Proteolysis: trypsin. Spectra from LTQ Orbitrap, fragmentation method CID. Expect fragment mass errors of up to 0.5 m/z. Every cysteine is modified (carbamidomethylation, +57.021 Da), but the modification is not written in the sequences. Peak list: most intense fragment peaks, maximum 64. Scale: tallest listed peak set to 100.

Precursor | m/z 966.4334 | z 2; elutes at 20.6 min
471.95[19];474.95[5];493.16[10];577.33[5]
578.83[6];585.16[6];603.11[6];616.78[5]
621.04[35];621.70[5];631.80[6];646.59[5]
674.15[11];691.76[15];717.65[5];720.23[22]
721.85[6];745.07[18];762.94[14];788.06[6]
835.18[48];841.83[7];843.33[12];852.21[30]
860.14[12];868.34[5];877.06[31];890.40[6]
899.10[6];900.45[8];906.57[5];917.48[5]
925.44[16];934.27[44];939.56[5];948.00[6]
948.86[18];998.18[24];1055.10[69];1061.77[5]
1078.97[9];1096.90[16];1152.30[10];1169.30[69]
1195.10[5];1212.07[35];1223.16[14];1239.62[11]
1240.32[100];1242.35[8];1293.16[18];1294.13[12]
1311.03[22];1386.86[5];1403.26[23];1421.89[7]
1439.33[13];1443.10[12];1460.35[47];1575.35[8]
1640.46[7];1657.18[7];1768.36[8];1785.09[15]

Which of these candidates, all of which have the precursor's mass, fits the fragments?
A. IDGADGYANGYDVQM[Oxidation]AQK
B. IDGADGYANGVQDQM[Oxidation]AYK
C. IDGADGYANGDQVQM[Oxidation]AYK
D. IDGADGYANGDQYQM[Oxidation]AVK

Best fit: A
b and y ions matched: 21 for A, 16 for B, 15 for C and 15 for D.

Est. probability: 0.99
Assignments: 493.16 y4, 621.04 y5, 720.23 y6, 835.18 y7, 998.18 y8, 1055.10 y9, 1169.30 y10, 585.16 y10 2+, 1240.32 y11, 1403.26 y12, 1460.35 y13, 1575.35 y14, 788.06 y14 2+, 852.21 y16 2+, 471.95 b5, 762.94 b8, 877.06 b9, 934.27 b10, 1212.07 b12, 1439.33 b14, 474.95 y4-H2O, 603.11 y5-H2O, 1152.30 y10-NH3, 843.33 y16-H2O 2+, 674.15 b7-H2O, 745.07 b8-H2O, 860.14 b9-NH3, 1195.10 b12-NH3, 1640.46 b16-NH3, 1768.36 b17-NH3